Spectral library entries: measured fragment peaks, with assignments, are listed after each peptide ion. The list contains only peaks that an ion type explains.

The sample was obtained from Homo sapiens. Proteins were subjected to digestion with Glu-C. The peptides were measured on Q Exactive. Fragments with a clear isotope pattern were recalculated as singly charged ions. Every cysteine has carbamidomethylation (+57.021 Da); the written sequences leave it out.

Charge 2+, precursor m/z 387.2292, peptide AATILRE
74.061;0.19 "immonium T"
84.045;0.35 "immonium E-H2O"
86.097;0.56 "immonium L/I"
102.055;0.15 "immonium E"
115.087;1.00 "a2"
130.050;0.08 "y1-H2O"
143.082;0.53 "b2"
145.097;0.03 "int AT-CO"
148.060;0.10 "y1"
173.092;0.04 "int AT"
187.144;0.46 "int TI-CO"
197.129;0.15 "int TI-H2O"
215.139;0.17 "int TI"
226.119;0.09 "b3-H2O"
244.129;0.11 "b3"
270.193;0.04 "int LR"
287.135;0.06 "y2-NH3"
304.162;0.12 "y2"
383.277;0.02 "int ILR"
400.219;0.06 "y3-NH3"
417.246;0.95 "y3"
484.324;0.04 "int TILR"
530.330;0.50 "y4"
613.367;0.05 "y5-H2O"
631.378;0.59 "y5"
684.404;0.40 "y6-H2O"
702.415;0.07 "y6"
Assignment confidence: 99%

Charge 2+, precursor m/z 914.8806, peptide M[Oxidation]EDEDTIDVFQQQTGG
133.061;0.48 "y2"
213.087;0.28 "b2-CH4SO"
234.108;0.92 "y3"
249.090;0.35 "a2"
259.074;0.32 "b2-H2O"
277.085;0.91 "b2"
328.113;0.29 "b3-CH4SO"
344.156;0.66 "y4-H2O"
362.167;0.56 "y4"
385.182;0.28 "int QQQ"
392.111;1.00 "b3"
404.192;0.63 "int FQQ"
472.214;0.69 "y5-H2O"
490.226;0.63 "y5"
521.154;0.61 "b4"
532.251;0.47 "int FQQQ"
572.184;0.31 "b5-CH4SO"
600.269;0.62 "y6-H2O"
618.285;0.56 "y6"
636.180;0.79 "b5"
719.218;0.66 "b6-H2O"
737.227;0.56 "b6"
765.348;0.26 "y7"
832.302;0.28 "b7-H2O"
850.310;0.26 "b7"
965.338;0.65 "b8"
1046.398;0.32 "b9-H2O"
1064.403;0.31 "b9"
Assignment confidence: 99%

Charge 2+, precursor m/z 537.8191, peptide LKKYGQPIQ
84.045;0.18 "immonium Q-NH3"
84.081;0.37 "immonium K-NH3"
86.097;0.76 "immonium L/I"
101.071;0.13 "immonium Q"
130.050;0.42 "y1-NH3"
136.076;0.10 "immonium Y"
147.076;1.00 "y1"
242.186;0.12 "b2"
260.161;0.08 "y2"
357.213;0.29 "y3"
701.400;0.07 "b6-NH3"
718.425;0.21 "b6"
787.481;0.07 "a7"
798.451;0.18 "b7-NH3"
815.477;0.22 "b7"
833.453;0.13 "y7"
900.566;0.35 "a8"
928.560;0.15 "b8"
Assignment confidence: 98%

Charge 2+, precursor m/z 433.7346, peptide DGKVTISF
72.081;0.06 "immonium V"
74.061;0.02 "immonium T"
84.081;0.24 "immonium K-NH3"
86.097;0.37 "immonium L/I"
88.040;0.03 "a1"
120.081;0.83 "immonium F"
145.060;0.02 "a2"
166.086;1.00 "y1"
173.128;0.02 "int VT-CO"
183.113;0.01 "int VT-H2O"
186.123;0.03 "int GK"
187.144;0.02 "int TI-CO"
201.123;0.04 "int VT"
215.139;0.01 "int TI"
235.107;0.07 "y2-H2O"
253.118;0.45 "y2"
283.140;0.06 "b3-H2O"
301.150;0.05 "b3"
382.207;0.06 "b4-H2O"
400.218;0.06 "b4"
473.271;0.01 "a5"
483.255;0.05 "b5-H2O"
501.266;0.12 "b5"
586.356;0.01 "a6"
596.340;0.04 "b6-H2O"
614.350;0.07 "b6"
Assignment confidence: 99%

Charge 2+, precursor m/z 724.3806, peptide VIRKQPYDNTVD
173.128;0.13 "int TV-CO"
185.165;0.19 "a2"
201.123;0.10 "int TV"
213.160;0.07 "b2"
216.098;0.07 "int NT"
230.077;0.05 "int DN"
233.113;0.12 "y2"
233.128;0.15 "int PY-CO"
261.123;0.10 "int PY"
313.113;0.06 "int DNT-H2O"
331.124;0.05 "int DNT"
369.260;0.12 "b3"
376.149;0.17 "int PYD"
490.191;0.10 "int PYDN"
497.355;0.14 "b4"
591.242;0.04 "int PYDNT"
597.419;0.09 "a5"
607.400;0.05 "b5-H2O"
625.413;0.60 "b5"
648.856;0.09 "b11-H2O++"
823.347;0.10 "y7"
857.533;0.15 "a7"
885.529;0.24 "b7"
1000.556;0.59 "b8"
1097.573;0.12 "b9-NH3"
1114.595;0.27 "b9"
1187.653;0.34 "a10"
1197.628;1.00 "b10-H2O"
1215.647;0.42 "b10"
1286.719;0.27 "a11"
1297.696;0.18 "b11-NH3"
1314.716;0.23 "b11"
1447.750;0.54 "precursor"
Assignment confidence: 99%